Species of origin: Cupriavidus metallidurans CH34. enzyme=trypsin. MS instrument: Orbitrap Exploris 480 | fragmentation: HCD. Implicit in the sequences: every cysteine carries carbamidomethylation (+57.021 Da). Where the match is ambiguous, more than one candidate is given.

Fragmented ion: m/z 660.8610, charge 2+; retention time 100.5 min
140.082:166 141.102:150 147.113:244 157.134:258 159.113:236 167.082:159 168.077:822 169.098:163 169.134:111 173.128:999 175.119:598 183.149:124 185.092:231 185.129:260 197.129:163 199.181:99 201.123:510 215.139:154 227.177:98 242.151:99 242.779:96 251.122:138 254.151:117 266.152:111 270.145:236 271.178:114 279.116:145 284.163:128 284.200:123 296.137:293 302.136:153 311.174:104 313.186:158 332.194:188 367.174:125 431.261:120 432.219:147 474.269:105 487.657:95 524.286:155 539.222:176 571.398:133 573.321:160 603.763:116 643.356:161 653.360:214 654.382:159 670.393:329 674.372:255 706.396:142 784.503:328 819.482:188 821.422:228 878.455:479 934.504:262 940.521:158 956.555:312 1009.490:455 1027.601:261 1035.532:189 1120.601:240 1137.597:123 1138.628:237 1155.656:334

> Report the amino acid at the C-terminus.
The residue is lysine (K).

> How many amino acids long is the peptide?
The peptide has 12 residues.

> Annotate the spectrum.
y1 147.113
a2 173.128
b2 201.123
b3-H2O 270.145
internal SVD 302.136
y3 332.194
y4 431.261
y6 706.396
y7 819.482
y8 934.504
y10 1120.601

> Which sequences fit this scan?
* SLSVDLFQVGQK (confidence 99%)

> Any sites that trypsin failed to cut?
Zero.